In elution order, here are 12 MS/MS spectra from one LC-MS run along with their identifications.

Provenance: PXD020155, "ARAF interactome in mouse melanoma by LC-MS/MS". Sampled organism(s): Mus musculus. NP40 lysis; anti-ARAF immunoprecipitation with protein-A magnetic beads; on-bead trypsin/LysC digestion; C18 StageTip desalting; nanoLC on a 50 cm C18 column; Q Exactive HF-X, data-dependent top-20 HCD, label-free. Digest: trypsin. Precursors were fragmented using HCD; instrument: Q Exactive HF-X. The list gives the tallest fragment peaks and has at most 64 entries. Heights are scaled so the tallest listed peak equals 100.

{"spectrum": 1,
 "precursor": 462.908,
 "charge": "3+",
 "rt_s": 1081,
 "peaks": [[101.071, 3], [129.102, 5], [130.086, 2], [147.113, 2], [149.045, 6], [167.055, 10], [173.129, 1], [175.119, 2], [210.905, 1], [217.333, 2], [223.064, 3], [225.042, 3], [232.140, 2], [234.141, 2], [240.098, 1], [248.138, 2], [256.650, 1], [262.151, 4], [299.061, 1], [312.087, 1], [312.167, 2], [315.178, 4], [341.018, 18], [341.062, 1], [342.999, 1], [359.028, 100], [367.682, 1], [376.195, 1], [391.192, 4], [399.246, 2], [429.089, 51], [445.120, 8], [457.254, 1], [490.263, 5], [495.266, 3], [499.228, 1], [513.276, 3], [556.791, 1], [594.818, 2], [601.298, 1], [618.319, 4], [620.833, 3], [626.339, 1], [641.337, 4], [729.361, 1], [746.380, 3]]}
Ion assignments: {"175.119": "y1 +R", "262.151": "y2 +S", "391.192": "y3 +E", "490.263": "y4 +V", "618.319": "y5 +Q", "746.380": "y6 +Q", "315.178": "b3 +RTG", "513.276": "b5 +PT", "641.337": "b6 +Q", "601.298": "y5-NH3", "495.266": "b5-H2O", "248.138": "b5-H2O(2+)", "312.167": "b6-H2O(2+)", "376.195": "b7-H2O(2+)", "101.071": "Q immonium"}
Peptide call: RTGPTQQQVESR
Reliability: very strong, 99%
Organism: Mus musculus | Observed mass: 1385.702 Da

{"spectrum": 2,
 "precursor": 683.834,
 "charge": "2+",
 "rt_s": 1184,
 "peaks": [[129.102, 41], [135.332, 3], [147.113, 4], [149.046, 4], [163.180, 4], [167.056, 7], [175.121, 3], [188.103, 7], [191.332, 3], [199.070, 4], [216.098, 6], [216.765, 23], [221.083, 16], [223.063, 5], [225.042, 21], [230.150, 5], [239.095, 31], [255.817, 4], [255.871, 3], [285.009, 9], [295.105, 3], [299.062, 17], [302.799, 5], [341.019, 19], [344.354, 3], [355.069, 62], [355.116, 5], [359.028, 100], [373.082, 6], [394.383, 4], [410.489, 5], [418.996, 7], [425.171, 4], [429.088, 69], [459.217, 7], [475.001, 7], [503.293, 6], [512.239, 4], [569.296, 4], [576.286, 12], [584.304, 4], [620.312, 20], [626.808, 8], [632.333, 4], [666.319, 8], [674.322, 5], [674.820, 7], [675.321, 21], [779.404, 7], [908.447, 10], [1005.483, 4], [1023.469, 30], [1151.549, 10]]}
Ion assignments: {"147.113": "y1 +K", "503.293": "y4 +ERA", "632.333": "y5 +E", "779.404": "y6 +F", "908.447": "y7 +E", "1023.469": "y8 +D", "512.239": "y8(2+)", "1151.549": "y9 +K", "576.286": "y9(2+)", "626.808": "y10(2+) +T", "216.098": "b2 +NT", "459.217": "b4 +KD", "129.102": "y1-H2O", "199.070": "b2-NH3", "188.103": "a2", "674.820": "precursor-H2O(2+)", "675.321": "precursor-NH3(2+)"}
Peptide call: NTKDEFEERAK
Reliability: very strong, 99%
Organism: Mus musculus | Observed mass: 1365.653 Da

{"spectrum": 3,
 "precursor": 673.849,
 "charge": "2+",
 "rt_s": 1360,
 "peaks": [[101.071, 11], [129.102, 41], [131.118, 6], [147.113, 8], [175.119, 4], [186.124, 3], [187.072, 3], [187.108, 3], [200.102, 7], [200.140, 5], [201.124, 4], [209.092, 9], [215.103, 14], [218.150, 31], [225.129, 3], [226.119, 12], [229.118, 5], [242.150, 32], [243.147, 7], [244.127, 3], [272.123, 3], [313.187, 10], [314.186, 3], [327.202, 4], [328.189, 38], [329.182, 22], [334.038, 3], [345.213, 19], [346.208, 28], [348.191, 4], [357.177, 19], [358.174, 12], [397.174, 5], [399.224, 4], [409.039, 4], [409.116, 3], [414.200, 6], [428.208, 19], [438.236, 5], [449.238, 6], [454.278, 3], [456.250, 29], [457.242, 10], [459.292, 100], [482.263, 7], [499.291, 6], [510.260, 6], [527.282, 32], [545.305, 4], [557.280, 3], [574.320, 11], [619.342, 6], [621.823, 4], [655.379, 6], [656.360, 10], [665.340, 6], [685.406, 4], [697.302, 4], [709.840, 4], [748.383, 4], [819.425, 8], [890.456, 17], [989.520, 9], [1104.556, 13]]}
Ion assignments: {"147.113": "y1 +K", "348.191": "y4 +GSG", "449.238": "y5 +T", "619.342": "y7 +AV", "748.383": "y8 +E", "819.425": "y9 +A", "890.456": "y10 +A", "989.520": "y11 +V", "1104.556": "y12 +D", "243.147": "b2 +NK", "358.174": "b3 +D", "457.242": "b4 +V", "129.102": "y1-H2O", "186.124": "y2-H2O", "187.108": "y2-NH3", "226.119": "b2-NH3", "510.260": "b5-H2O", "665.340": "precursor-NH3(2+)"}
Peptide call: NKDVAAEAVTGSGK
Reliability: very strong, 99%
Organism: Mus musculus | Observed mass: 1345.683 Da

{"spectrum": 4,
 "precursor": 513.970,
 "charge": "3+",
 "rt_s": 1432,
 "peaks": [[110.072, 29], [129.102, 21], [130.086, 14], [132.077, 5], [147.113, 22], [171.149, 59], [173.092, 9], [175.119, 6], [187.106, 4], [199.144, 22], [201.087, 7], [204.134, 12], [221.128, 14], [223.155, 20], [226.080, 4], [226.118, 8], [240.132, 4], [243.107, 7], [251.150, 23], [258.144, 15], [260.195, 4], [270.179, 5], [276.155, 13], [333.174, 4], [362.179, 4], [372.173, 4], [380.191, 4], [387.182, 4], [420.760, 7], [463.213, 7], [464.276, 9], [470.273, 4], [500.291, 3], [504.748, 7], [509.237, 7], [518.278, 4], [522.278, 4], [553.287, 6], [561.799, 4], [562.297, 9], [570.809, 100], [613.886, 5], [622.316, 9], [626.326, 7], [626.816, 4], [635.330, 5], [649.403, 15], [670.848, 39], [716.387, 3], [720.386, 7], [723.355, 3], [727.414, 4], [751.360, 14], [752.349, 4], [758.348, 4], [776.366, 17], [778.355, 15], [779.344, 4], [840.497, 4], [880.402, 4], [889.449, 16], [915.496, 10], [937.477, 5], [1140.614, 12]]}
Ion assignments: {"147.113": "y1 +K", "260.195": "y2 +L", "500.291": "y9(2+)", "613.886": "y11(2+) +VK", "649.403": "y12(2+) +A", "243.107": "b2 +NQ", "129.102": "y1-H2O", "130.086": "y1-NH3", "226.080": "b2-NH3"}
Peptide call: NQAVKERAQGVVLK
Reliability: strong, 90%
Organism: Mus musculus | Observed mass: 1538.888 Da
Another precursor seems to contribute: HLEELEEK, 2+, precursor 513.76. Ions: b2 251.150, y2 276.155, b3 380.191, b4 509.237, y4 518.278, b5 622.316, b6 751.360, y6 776.366, b7 880.402, y7 889.449

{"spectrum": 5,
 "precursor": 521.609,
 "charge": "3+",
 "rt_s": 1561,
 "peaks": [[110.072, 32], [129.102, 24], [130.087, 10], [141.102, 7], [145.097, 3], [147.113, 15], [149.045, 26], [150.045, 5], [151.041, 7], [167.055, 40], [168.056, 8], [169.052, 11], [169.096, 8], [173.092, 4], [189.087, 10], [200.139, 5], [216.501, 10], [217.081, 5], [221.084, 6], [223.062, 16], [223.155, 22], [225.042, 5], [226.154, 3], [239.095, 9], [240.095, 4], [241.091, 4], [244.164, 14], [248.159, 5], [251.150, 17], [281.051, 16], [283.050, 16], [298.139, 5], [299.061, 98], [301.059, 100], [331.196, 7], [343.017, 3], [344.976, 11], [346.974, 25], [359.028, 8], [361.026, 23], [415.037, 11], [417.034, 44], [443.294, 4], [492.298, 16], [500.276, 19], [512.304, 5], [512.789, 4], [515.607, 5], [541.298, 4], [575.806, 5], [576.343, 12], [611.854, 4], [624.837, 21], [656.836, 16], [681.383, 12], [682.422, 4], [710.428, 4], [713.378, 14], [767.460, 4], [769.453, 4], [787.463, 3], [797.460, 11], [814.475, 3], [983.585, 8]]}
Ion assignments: {"147.113": "y1 +K", "248.159": "y2 +T", "656.836": "y13(2+)", "713.378": "y14(2+) +L", "251.150": "b2 +HL", "512.789": "b10(2+)", "541.298": "b11(2+) +G", "129.102": "y1-H2O", "130.087": "y1-NH3", "331.196": "y3-CH4SO", "624.837": "y13-CH4SO(2+)", "681.383": "y14-CH4SO(2+)", "575.806": "b12-H2O(2+)", "223.155": "a2", "500.276": "precursor-CH4SO(3+)", "515.607": "precursor-H2O(3+)", "110.072": "H immonium"}
Peptide call: HLYLRGGAGVGSM[+15.9949]TK
Reliability: strong, 90%
Organism: Mus musculus | Observed mass: 1561.805 Da

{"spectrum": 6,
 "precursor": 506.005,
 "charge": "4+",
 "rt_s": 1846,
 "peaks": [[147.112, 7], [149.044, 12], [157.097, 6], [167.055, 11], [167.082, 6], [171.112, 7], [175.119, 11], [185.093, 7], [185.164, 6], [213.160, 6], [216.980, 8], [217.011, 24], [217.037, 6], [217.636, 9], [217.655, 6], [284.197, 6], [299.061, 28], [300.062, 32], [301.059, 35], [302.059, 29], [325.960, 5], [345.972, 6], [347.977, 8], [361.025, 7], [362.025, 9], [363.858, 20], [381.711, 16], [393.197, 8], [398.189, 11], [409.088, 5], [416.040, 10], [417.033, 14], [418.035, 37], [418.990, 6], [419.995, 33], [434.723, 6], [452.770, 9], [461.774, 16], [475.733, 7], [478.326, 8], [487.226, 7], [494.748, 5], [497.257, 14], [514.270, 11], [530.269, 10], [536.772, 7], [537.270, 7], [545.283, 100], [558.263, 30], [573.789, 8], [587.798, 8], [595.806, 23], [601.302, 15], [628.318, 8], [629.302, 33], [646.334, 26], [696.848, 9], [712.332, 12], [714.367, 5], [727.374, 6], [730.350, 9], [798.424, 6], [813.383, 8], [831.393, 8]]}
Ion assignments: {"175.119": "y1 +R", "381.711": "y5(2+)", "545.283": "y8(2+) +PTE", "363.858": "y8(3+)", "595.806": "y9(2+) +T", "646.334": "y10(2+) +T", "696.848": "y11(2+) +T", "487.226": "b5", "558.263": "b6 +A", "629.302": "b7 +A", "730.350": "b8 +T", "831.393": "b9 +T", "536.772": "y8-NH3(2+)", "712.332": "b8-H2O", "813.383": "b9-H2O", "530.269": "a6", "601.302": "a7", "537.270": "y8-NH3(2+) M+1"}
Peptide call: DSRGAAATTTPTEHRFFR
Reliability: strong, 90%
Organism: Mus musculus | Observed mass: 2019.991 Da

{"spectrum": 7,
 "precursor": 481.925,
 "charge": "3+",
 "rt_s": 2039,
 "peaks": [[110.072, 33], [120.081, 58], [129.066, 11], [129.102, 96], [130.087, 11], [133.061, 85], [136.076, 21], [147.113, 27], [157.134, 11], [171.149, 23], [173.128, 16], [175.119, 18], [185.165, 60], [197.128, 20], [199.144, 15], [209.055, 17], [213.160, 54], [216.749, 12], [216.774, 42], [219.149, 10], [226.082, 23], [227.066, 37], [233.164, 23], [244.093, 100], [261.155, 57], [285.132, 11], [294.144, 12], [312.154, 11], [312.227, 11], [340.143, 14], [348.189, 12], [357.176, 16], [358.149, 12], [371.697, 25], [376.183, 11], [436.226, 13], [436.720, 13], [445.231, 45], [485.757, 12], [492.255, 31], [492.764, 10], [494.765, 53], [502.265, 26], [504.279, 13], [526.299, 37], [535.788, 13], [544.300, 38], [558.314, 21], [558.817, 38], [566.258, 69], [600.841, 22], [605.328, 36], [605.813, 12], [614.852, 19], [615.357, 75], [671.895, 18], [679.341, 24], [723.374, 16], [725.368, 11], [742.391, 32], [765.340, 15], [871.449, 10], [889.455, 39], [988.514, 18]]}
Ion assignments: {"147.113": "y1 +K", "261.155": "y2 +N", "376.183": "y3 +D", "504.279": "y4 +K", "605.328": "y5 +T", "742.391": "y6 +H", "371.697": "y6(2+)", "889.455": "y7 +F", "445.231": "y7(2+)", "988.514": "y8 +V", "494.765": "y8(2+)", "544.300": "y9(2+) +V", "600.841": "y10(2+) +L", "244.093": "b2 +DQ", "357.176": "b3 +L", "129.102": "y1-H2O", "130.087": "y1-NH3", "871.449": "y7-H2O", "436.226": "y7-H2O(2+)", "436.720": "y7-NH3(2+)", "485.757": "y8-H2O(2+)", "535.788": "y9-NH3(2+)", "226.082": "b2-H2O", "227.066": "b2-NH3", "171.149": "int(VV-CO)", "185.165": "int(LV-CO)", "199.144": "int(VV)", "213.160": "int(LV)", "312.227": "int(LVV)", "110.072": "H immonium", "120.081": "F immonium"}
Peptide call: DQLVVFHTKDNK
Reliability: very strong, 99%
Organism: Mus musculus | Observed mass: 1442.753 Da
Another precursor seems to contribute: DKFTDSAIAM[+15.9949]NSK, 3+, precursor 481.90. Ions: y3 348.189, y5 566.258, y6 679.341, b7 765.340

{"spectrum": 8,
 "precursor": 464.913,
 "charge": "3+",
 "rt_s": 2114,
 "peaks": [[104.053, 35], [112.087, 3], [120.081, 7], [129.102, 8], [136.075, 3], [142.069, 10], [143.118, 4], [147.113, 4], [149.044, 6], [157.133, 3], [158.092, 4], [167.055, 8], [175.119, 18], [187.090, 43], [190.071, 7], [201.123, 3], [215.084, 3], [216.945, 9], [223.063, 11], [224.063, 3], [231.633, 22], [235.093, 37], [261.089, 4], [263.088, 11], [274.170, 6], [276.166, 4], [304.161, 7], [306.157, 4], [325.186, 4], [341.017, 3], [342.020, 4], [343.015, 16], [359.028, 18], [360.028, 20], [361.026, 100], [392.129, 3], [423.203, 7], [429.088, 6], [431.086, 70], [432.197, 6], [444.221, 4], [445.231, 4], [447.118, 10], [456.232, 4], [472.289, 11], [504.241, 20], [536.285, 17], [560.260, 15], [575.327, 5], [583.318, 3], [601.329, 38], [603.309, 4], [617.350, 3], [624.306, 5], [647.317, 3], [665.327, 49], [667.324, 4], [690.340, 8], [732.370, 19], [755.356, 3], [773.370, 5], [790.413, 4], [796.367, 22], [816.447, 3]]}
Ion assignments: {"175.119": "y1 +R", "304.161": "y2 +E", "504.241": "y4 +AE", "603.309": "y5 +V", "690.340": "y6 +S", "575.327": "b5", "790.413": "b7 +QS", "158.092": "y1-NH3", "536.285": "b10-H2O(2+)", "112.087": "R-NH3 immonium", "120.081": "F immonium"}
Peptide call: FARSLQSVAEER
Reliability: strong, 90%
Organism: Mus musculus | Observed mass: 1391.717 Da

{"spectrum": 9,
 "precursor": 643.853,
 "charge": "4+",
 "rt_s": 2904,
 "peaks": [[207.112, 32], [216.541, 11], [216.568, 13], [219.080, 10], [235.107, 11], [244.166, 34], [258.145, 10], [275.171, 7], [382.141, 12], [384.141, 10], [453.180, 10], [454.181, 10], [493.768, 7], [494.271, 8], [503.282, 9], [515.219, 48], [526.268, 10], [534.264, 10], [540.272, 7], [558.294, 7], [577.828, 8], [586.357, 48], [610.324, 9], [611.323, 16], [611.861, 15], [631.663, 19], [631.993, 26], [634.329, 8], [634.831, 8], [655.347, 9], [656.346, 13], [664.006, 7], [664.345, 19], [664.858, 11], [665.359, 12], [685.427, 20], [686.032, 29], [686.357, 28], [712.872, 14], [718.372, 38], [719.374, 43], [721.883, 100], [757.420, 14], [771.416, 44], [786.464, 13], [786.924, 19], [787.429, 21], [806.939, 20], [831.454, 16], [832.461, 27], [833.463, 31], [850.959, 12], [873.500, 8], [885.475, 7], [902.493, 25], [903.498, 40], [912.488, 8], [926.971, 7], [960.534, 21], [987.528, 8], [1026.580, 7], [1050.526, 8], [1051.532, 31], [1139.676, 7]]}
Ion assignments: {"244.166": "y2 +PK", "586.357": "y6", "685.427": "y7 +V", "786.464": "y8 +T", "873.500": "y9 +S", "960.534": "y10 +S", "577.828": "b11(2+)", "664.858": "b13(2+) +SS", "721.883": "b14(2+) +N", "771.416": "b15(2+) +V", "806.939": "b16(2+) +A", "656.346": "b13-NH3(2+)", "712.872": "b14-H2O(2+)", "258.145": "int(VAS)", "665.359": "b13(2+) M+1"}
Peptide call: KGLTVVTRSPDSSNVASSTVGTALPK
Reliability: strong, 90%
Organism: Mus musculus | Observed mass: 2571.383 Da
Another precursor seems to contribute: SFM[+15.9949]ALSQDIQK, 2+, precursor 642.32. Ions: b2 235.107, y2 275.171, b3 382.141, b4 453.180, y4 503.282, y6 718.372, y7 831.454, y8 902.493

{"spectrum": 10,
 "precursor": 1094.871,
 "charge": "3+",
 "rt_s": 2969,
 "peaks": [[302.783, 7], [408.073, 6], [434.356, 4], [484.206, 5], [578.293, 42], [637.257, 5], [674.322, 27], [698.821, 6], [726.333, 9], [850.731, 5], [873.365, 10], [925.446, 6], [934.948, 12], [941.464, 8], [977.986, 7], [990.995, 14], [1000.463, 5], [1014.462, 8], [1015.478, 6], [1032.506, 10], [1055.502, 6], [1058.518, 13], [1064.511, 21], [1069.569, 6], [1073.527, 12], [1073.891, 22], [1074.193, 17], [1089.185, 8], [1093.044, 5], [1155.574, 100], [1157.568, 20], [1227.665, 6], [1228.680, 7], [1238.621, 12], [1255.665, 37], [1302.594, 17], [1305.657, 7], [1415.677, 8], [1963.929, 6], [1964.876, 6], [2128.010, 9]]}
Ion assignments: {"674.322": "y6", "1058.518": "y10", "1155.574": "y11 +P", "578.293": "y11(2+)", "1302.594": "y12 +M[+15.9949]", "1415.677": "y13 +I", "1014.462": "y18(2+)", "941.464": "b8", "1069.569": "b9 +K", "1255.665": "b11 +SV", "990.995": "b17(2+)", "2128.010": "b18 +M[+15.9949]", "1064.511": "b18(2+)", "1238.621": "b11-NH3", "925.446": "b16-H2O(2+)", "1963.929": "b17-NH3", "1055.502": "b18-H2O(2+)", "1227.665": "a11", "1073.527": "precursor-CH4SO(3+)", "1089.185": "precursor-NH3(3+)"}
Peptide call: VRIEAENEKSVPQEEEIM[+15.9949]PPSSLPSNNSR
Reliability: strong, 90%
Organism: Mus musculus | Observed mass: 3281.591 Da

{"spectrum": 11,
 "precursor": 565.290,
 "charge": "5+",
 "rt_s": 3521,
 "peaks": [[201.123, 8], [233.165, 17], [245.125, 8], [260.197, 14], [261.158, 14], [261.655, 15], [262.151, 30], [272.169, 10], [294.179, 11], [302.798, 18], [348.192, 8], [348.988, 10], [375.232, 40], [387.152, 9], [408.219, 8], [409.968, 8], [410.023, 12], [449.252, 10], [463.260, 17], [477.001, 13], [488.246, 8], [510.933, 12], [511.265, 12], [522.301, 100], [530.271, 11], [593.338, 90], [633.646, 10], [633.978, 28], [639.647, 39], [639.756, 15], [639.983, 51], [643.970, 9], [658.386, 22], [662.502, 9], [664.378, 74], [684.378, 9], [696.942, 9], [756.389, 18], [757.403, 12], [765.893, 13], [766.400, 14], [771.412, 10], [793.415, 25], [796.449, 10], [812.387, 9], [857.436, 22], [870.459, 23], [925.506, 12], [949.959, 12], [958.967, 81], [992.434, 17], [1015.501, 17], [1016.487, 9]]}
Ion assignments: {"262.151": "y2 +SR", "375.232": "y3 +L", "522.301": "y4 +F", "261.655": "y4(2+)", "593.338": "y5 +A", "664.378": "y6 +A", "793.415": "y7 +E", "511.265": "y9(2+) +DL", "857.436": "y16(2+)", "488.246": "y23(5+)", "796.449": "b7", "925.506": "b8 +E", "463.260": "b8(2+)", "765.893": "b14(2+)", "510.933": "b14(3+)", "958.967": "b18(2+)", "639.647": "b18(3+)", "1015.501": "b19(2+) +L", "245.125": "y2-NH3", "949.959": "b18-H2O(2+)", "201.123": "int(LS)", "233.165": "int(FL-CO)", "261.158": "int(FL)", "348.192": "int(FLS)", "387.152": "int(PSSD)", "639.983": "b18(3+) M+1", "766.400": "b14(2+) M+1"}
Peptide call: KEKPELAEPSHLNGPSSDLEAAFLSR
Reliability: strong, 90%
Organism: Mus musculus | Observed mass: 2821.414 Da

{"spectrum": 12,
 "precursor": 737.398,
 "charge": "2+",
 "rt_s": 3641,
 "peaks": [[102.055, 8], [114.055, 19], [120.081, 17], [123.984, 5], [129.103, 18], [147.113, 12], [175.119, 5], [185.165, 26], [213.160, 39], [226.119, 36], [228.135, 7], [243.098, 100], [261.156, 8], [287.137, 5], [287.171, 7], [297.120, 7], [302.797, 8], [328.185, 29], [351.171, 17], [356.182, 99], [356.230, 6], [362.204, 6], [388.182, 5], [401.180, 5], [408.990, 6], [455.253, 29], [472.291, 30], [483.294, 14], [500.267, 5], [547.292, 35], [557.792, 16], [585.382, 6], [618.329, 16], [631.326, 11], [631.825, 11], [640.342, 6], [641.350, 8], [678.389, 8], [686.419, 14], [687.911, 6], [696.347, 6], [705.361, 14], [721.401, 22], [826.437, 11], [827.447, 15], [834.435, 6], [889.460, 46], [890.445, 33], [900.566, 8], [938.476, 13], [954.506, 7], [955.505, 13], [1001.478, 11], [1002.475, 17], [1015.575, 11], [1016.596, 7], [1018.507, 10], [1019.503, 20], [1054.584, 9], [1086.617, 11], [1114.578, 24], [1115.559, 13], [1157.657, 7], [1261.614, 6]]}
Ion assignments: {"175.119": "y1 +R", "472.291": "y4 +PLS", "585.382": "y5 +I", "686.419": "y6 +T", "900.566": "y8 +TL", "1015.575": "y9 +D", "1086.617": "y10 +A", "1157.657": "y11 +A", "388.182": "b4", "455.253": "y4-NH3"}
Peptide call: TSQAADTLTIPLSR
Reliability: strong, 90%
Lower-ranked matches: IVFPQPESTLTNK, very weak, 5%
More than one peptide fits the precursor and some of the fragments.
Organism: Mus musculus | Observed mass: 1472.781 Da